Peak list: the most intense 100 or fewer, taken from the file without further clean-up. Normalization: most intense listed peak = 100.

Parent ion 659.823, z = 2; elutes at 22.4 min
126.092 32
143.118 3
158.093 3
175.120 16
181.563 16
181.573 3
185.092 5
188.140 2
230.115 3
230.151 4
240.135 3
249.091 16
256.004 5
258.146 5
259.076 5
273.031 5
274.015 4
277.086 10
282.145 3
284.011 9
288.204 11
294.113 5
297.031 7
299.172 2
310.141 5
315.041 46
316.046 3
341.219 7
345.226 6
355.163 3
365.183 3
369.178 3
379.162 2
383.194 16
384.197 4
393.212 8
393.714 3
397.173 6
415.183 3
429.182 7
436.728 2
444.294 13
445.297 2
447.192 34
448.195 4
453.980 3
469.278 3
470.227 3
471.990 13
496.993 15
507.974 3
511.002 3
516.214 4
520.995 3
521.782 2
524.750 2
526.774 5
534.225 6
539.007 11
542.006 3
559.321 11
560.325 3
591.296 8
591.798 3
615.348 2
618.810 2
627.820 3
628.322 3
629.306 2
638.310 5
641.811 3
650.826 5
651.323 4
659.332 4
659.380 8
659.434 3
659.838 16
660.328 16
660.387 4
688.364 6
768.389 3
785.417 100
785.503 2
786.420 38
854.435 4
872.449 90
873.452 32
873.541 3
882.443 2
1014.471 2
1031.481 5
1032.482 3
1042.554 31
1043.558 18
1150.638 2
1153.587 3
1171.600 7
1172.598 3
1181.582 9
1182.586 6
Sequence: M[Oxidation]EK[Acetyl]SPEDVK[Acetyl]R
ID confidence: 90%
Modified residues: oxidation on M1, acetylation on K3 and acetylation on K9
Molecular formula: C54H91N15O21S
Monoisotopic mass: 1317.6235 Da
Bonds covered: 9 of 9
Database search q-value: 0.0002
Taxon: Saccharomyces cerevisiae
Labelled peaks:
126.092  imm K(ac)-NH3
143.118  imm K(ac)
158.093  y1-NH3
175.120  y1
185.092  internal SP
230.151  internal K[Acetyl]S-CO
240.135  internal K[Acetyl]S-H2O
249.091  a2
258.146  internal K[Acetyl]S
259.076  b2-H2O
277.086  b2
345.226  y2
383.194  b3-CH4SO
384.197  b3-CH4SO 13C
393.212  y6++
393.714  y6++ 13C
429.182  b3-H2O
436.728  y7++
444.294  y3
445.297  y3 13C
447.192  b3
448.195  b3 13C
470.227  b4-CH4SO
516.214  b4-H2O
521.782  y8++
534.225  b4
559.321  y4
560.325  y4 13C
627.820  precursor-CH4SO++
628.322  precursor-CH4SO++ 13C
688.364  y5
768.389  y6-NH3
785.417  y6
786.420  y6 13C
854.435  y7-H2O
872.449  y7
873.452  y7 13C
1042.554  y8
1043.558  y8 13C
1153.587  y9-H2O
1171.600  y9
1172.598  y9 13C

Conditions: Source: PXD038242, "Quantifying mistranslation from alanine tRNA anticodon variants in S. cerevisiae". organism=Saccharomyces cerevisiae. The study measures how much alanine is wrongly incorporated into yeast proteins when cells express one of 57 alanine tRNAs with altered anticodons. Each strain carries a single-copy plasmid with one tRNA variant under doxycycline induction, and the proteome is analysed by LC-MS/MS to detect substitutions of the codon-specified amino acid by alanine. Experimental condition: material: cells; medium: medium lacking leucine and uracil. Peptides were produced with trypsin as the protease. Tandem mass spectra were obtained on Orbitrap Eclipse by means of HCD fragmentation.